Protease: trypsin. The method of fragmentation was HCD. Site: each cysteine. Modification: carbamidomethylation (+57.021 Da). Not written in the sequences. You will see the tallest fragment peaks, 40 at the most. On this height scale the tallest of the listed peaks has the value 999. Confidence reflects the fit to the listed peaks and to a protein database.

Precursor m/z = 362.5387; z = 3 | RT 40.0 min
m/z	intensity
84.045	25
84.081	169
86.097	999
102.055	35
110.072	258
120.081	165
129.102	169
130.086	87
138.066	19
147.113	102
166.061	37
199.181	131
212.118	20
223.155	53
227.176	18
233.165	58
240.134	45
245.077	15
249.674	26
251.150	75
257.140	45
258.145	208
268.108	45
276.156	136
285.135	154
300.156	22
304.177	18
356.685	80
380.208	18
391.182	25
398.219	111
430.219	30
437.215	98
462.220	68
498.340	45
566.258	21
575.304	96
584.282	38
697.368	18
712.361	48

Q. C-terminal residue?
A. Lysine (K)

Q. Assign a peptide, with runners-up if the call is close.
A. LLFHLADEK
Probability: 0.99

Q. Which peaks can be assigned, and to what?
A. y1 at 147.11; y2 at 276.16; y3 at 391.18; y4 at 462.22; y5 at 575.30; y6 at 712.36; y6^2 at 356.69; y7^2 at 430.22; b2 at 227.18; y1-H2O at 129.10; y1-NH3 at 130.09; y2-H2O at 258.15; a2 at 199.18; internal HL-CO at 223.16; internal DE at 245.08; internal HL at 251.15; internal FH-CO at 257.14; internal FH at 285.14; internal LAD at 300.16; internal LFH at 398.22; internal HLAD at 437.22; imm. E-H2O at 84.05; imm. K-NH3 at 84.08; imm. L/I at 86.10; imm. E at 102.06; imm. H at 110.07; imm. F at 120.08

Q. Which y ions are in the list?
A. y1, y2, y3, y4, y5, y6 and y7.

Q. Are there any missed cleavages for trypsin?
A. Count: 0.